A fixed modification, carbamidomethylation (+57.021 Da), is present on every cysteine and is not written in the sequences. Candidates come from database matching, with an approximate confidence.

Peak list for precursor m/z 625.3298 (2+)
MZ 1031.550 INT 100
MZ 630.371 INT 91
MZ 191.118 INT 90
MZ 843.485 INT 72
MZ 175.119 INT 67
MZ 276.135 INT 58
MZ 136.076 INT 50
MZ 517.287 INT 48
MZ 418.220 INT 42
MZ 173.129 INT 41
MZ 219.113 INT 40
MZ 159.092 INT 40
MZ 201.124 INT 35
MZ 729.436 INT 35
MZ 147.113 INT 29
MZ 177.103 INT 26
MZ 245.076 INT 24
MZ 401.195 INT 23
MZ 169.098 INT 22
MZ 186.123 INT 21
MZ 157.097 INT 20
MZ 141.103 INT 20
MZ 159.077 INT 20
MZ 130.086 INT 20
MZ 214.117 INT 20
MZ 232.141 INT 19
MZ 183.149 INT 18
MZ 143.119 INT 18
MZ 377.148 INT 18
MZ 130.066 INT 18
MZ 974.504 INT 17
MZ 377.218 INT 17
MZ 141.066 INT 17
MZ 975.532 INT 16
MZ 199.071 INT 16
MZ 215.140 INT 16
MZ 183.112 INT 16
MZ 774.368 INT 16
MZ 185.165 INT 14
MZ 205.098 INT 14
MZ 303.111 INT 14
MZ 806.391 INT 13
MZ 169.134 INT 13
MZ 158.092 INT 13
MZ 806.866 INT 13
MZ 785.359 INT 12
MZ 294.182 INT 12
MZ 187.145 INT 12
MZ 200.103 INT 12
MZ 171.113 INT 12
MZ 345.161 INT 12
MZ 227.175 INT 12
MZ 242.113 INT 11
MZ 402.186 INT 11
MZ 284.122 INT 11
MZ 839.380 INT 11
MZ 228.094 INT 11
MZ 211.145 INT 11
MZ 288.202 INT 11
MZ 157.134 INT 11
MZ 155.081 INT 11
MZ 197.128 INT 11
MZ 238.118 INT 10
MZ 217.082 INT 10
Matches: {"AFGMNVLVWGR": 0.99}
Formula: C58H88N16O13S
Calculated monoisotopic mass: 1248.6437 Da
Precursor error: +1.0 ppm
Backbone bonds with an ion: 9 of 10
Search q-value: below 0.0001
Protein: Glyoxylate reductase (gyaR, Q1LHC6)
Species: Cupriavidus metallidurans
Neutral mass: 1248.645 Da
Annotation: y9 = 1031.550; y5 = 630.371; a2 = 191.118; y7 = 843.485; y1 = 175.119; b3 = 276.135; y4 = 517.287; y3 = 418.220; b2 = 219.113; immonium W = 159.092; y6 = 729.436; internal-FG-CO = 177.103; y3-NH3 = 401.195; internal-NV-CO = 186.123; internal-NV = 214.117; y2 = 232.141; internal-FG = 205.098; internal-GMN = 303.111; y1-NH3 = 158.092; internal-MNV = 345.161

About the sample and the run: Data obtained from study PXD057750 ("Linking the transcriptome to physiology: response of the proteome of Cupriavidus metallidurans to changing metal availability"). Sample source (organism): Cupriavidus metallidurans CH34. Recorded for this sample: medium: Tris-buffered mineral salt medium with sodium gluconate. Proteins were subjected to digestion with trypsin. For these measurements the instrument was Orbitrap Exploris 480 and fragmentation was done by HCD.